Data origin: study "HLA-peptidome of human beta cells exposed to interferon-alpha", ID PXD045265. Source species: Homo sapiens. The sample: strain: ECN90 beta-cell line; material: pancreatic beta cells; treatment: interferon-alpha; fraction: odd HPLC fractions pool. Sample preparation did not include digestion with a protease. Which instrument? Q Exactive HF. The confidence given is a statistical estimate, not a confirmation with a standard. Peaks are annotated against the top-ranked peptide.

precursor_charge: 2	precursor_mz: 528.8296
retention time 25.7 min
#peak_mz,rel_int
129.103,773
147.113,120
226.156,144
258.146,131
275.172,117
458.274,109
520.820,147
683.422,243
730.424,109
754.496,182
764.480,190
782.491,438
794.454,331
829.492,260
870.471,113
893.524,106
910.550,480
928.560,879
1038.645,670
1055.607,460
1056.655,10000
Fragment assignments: [(147.113, "y1+ +K"), (275.172, "y2+ +Q"), (458.274, "b4+"), (683.422, "b6+ +PK"), (782.491, "b7+ +V"), (910.550, "b8+ +Q"), (129.103, "y1-H2O+"), (258.146, "y2-NH3+"), (764.480, "b7-H2O+"), (893.524, "b8-NH3+"), (754.496, "a7+"), (1056.655, "prec+")]
ID: STRIPKVQK (confidence 0.90)
Modified residues: none; Chemical formula: C46H85N15O13; Measured neutral mass: 1055.645 Da; Residues whose order the peaks leave open: S1-I4, P5-K6